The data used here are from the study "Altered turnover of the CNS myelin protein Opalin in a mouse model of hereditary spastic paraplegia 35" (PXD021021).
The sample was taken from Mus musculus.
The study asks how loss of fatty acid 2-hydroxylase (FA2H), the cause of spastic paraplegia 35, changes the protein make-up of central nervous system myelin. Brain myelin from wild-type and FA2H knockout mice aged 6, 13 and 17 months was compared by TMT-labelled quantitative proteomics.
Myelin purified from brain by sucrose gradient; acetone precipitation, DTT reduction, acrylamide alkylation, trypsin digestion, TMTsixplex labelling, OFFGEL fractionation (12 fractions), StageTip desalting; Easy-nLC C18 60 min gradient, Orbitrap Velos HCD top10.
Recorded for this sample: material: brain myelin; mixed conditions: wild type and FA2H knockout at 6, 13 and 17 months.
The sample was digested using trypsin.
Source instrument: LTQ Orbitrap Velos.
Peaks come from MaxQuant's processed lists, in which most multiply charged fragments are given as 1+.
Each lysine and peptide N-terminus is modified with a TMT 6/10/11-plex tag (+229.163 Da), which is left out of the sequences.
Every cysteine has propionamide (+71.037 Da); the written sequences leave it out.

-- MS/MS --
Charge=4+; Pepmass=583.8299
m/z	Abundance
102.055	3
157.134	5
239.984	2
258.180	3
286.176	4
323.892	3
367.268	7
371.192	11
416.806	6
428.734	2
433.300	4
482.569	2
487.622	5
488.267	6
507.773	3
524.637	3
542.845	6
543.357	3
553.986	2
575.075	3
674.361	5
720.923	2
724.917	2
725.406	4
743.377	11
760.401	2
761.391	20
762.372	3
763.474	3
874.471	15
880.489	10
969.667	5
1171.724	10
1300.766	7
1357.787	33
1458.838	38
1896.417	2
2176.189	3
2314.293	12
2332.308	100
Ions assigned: y2²⁺ 367.268, y3²⁺ 416.806, y4 969.667, y4³⁺ 323.892, y5²⁺ 542.845, y6 1171.724, y7 1300.766, y8 1357.787, y9 1458.838, y10³⁺ 524.637, b4 674.361, b5 761.391, b6 874.471, y9-H2O²⁺ 720.923, b5-H2O 743.377, prec 2332.308, Imm-E 102.055
Best match: IDESSLTGESDHVKK, 99%
PTMs: only the fixed ones
Precursor error: +0.6 ppm
Intensity explained: 74%
Bond coverage: 10 of 14
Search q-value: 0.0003
Measured neutral mass: 2331.290 Da
Residues the ladder does not order: I1-S4